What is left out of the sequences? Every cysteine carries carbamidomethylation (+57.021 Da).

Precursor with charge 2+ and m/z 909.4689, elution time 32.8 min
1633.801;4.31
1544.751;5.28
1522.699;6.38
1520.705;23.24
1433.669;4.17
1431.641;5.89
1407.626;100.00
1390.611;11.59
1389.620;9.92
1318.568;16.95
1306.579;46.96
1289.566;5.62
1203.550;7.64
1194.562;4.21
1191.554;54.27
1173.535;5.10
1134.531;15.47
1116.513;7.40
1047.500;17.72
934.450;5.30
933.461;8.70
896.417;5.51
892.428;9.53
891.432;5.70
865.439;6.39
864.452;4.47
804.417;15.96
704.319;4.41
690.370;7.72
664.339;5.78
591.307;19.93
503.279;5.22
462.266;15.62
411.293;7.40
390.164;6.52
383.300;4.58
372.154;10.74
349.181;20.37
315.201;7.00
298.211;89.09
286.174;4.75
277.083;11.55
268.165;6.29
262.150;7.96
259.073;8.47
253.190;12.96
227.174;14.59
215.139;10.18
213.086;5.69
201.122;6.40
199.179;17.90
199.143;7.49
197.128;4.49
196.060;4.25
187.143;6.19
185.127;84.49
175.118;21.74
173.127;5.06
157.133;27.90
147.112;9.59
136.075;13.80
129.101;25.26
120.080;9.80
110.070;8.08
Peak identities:
- 175.12: y1 +R
- 262.15: y2 +S
- 349.18: y3 +S
- 462.27: y4 +L
- 591.31: y5 +E
- 690.37: y6 +V
- 804.42: y7 +N
- 933.46: y8 +E
- 1047.50: y9 +N
- 1134.53: y10 +S
- 1191.55: y11 +G
- 1306.58: y12 +D
- 1407.63: y13 +T
- 704.32: y13(2+)
- 1520.71: y14 +I
- 1633.80: y15 +L
- 185.13: b2 +AL
- 298.21: b3 +L
- 411.29: b4 +I
- 1116.51: y10-H2O
- 1173.54: y11-H2O
- 1389.62: y13-H2O
- 1390.61: y13-NH3
- 157.13: a2
- 383.30: a4
- 173.13: LS-CO internal
- 187.14: IT-CO internal
- 197.13: IT-H2O internal
- 199.18: LL-CO internal
- 201.12: LS internal
- 215.14: IT internal
- 227.17: LL internal
Proposed sequence: ALLITDGSNENVELSSR
Confidence: confident
Other possibilities: -
Theoretical neutral mass: 1816.9167 Da
Error: +3.6 ppm
Explained intensity: 73%
Backbone bonds with an ion: 15 of 16
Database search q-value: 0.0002
Order taken from the database: A1-L2

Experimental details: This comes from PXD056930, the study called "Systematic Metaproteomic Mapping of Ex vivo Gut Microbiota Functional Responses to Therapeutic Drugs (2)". Recorded for this sample: organism: human gut metagenome; material: feces (ex vivo cultured gut microbiota). Proteins were proteolysed with trypsin. Acquired on Orbitrap Exploris 480 with HCD.